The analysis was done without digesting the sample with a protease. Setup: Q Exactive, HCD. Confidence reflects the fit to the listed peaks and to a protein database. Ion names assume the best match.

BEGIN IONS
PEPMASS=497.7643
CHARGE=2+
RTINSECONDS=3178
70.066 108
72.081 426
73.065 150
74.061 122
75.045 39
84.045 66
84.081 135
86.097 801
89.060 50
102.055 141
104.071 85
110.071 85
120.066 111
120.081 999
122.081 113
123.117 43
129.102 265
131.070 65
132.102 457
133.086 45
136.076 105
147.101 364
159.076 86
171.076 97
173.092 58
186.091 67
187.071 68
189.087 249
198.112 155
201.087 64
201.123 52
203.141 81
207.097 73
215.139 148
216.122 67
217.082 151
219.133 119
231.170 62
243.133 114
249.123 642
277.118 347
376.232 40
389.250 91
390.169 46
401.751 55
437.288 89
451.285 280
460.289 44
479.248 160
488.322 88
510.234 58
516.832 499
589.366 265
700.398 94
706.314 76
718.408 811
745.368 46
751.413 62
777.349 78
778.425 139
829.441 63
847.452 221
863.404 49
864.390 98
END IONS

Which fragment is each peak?
120.081 is immonium F | 718.408 is y6 | 86.097 is immonium L/I | 249.123 is a2 | 132.102 is y1 | 72.081 is immonium V | 277.118 is b2 | 589.366 is y5 | 847.452 is y7 | 215.139 is y2-H2O | 102.055 is immonium E | 74.061 is immonium T | 700.398 is y6-H2O | 389.250 is y3 | 488.322 is y4 | 84.045 is immonium E-H2O | 829.441 is y7-H2O | 201.123 is int(TV)

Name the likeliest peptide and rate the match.
FEETVRTL
Est. probability: 0.99

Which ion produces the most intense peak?
The ion immonium F gives the peak at m/z 120.081; it corresponds to the immonium ion of phenylalanine.

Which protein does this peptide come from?
Golgin subfamily A member 7 (GOLGA7, Q7Z5G4), residues 43 to 50.

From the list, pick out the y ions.
y1, y3, y4, y5, y6 and y7.

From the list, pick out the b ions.
b2.